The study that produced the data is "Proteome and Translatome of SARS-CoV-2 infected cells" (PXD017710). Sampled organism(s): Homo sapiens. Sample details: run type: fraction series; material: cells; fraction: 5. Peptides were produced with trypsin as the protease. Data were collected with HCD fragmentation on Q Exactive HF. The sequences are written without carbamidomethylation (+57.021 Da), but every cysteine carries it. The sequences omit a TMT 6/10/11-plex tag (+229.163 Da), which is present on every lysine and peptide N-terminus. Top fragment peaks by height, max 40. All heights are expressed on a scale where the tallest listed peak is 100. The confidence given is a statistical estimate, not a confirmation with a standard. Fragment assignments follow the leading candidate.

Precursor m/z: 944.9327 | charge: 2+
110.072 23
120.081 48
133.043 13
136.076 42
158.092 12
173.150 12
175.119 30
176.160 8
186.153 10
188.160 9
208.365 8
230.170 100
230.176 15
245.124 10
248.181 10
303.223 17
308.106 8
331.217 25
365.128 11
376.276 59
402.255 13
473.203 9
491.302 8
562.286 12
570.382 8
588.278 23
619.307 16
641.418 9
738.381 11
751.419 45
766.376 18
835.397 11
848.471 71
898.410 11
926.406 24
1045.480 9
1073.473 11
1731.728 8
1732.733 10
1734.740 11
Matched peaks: [(175.119, "y1 +R"), (588.278, "y4 +YYS"), (331.217, "b1 +T"), (402.255, "b2 +A"), (562.286, "b3 +C"), (619.307, "b4 +G"), (766.376, "b5 +F"), (926.406, "b6 +C"), (1073.473, "b7 +F"), (158.092, "y1-17"), (245.124, "y2-17"), (303.223, "a1"), (738.381, "a5"), (898.410, "a6"), (1045.480, "a7"), (365.128, "internal CGF"), (120.081, "F immonium"), (133.043, "C(cam) immonium"), (136.076, "Y immonium"), (230.170, "intact tag")]
Putative peptide: TACGFCFVEYYSR, probability 0.99
Elemental formula: C82[13C]4H122N19[15N]O24S2
Precursor error: +1.1 ppm
Cleavages seen: 9 of 12
Organism: Homo sapiens
Precursor neutral mass: 1887.851 Da